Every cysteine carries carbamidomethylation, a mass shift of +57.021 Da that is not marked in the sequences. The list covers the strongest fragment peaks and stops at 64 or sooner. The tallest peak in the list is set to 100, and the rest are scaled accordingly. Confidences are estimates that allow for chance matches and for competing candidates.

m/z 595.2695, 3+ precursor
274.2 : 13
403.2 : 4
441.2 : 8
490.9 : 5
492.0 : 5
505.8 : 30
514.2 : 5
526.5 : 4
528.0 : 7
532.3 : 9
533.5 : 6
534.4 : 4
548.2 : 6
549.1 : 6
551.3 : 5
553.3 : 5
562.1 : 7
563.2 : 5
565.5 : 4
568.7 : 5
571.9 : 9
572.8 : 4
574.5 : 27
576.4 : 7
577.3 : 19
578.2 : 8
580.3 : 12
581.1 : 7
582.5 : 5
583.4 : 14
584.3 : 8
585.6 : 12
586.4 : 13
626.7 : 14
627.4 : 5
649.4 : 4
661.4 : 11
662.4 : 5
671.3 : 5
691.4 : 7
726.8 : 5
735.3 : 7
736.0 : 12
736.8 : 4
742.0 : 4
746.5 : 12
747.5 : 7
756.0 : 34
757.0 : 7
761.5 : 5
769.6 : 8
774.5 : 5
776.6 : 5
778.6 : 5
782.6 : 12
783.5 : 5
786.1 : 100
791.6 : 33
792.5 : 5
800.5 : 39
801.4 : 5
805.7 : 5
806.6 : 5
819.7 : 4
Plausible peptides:
* AIEEGTLEEIEEEVR with a calcium ion in place of two protons (+37.947 Da) (unlocalised) [probable]
Annotation: 274.2 [y2+]; 403.2 [y3+]; 441.2 [b8++]; 505.8 [b9++]; 532.3 [y4+]; 583.4 [y9-H2O++ or b6-H2O+]; 626.7 [b11++]; 661.4 [y5+]; 662.4 [y5+ 13C]; 736.0 [y12++]; 756.0 [b13++]; 774.5 [y6+]; 791.6 [y13-H2O++]; 800.5 [y13++]

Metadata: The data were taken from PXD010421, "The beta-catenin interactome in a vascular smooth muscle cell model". Sample source (organism): Rattus norvegicus. Conditions of this sample: strain: A10 (ATCC CRL-1476); material: aortic vascular smooth muscle cells; medium: high glucose DMEM with 10% fetal bovine serum; treatment: anti-beta-catenin antibody pull-down; extract: immunoprecipitate eluate. Protease for the digest: trypsin. Precursors were fragmented using CID; instrument: LTQ Orbitrap Elite. Expect fragment mass errors of up to 0.5 m/z.